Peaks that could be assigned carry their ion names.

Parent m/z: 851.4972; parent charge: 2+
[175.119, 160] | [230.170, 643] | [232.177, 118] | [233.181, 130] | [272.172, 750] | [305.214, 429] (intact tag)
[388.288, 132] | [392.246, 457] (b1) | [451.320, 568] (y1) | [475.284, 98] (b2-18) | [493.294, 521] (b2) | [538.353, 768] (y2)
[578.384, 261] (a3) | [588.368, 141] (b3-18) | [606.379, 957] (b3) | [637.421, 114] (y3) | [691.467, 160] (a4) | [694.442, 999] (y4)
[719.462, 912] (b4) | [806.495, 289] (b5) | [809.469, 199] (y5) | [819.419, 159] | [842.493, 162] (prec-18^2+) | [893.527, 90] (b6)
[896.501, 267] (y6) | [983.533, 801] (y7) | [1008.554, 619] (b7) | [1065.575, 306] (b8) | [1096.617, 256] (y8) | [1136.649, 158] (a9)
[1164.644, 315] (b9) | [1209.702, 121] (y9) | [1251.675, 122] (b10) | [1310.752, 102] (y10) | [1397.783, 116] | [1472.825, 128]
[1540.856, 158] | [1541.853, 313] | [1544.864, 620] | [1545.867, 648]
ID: (+304.21)-STLISSDGVSK(+304.21)
Probability correct: 99%
Also possible: nothing close
Mods: a TMTpro tag on the N-terminus and a TMTpro tag on K11
Monoisotopic mass: 1700.9806 Da
Precursor error: -0.4 ppm
Matched intensity: 71%
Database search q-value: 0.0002
Protein's organism: Homo sapiens
Measured neutral mass: 1700.980 Da
Order taken from the database: none

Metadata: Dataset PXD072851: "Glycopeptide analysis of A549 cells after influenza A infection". Conditions of this sample: organism: Homo sapiens; influenza A virus; strain: A549; material: cells; fraction: F14. The sample was digested using trypsin. MS/MS fragmentation: HCD.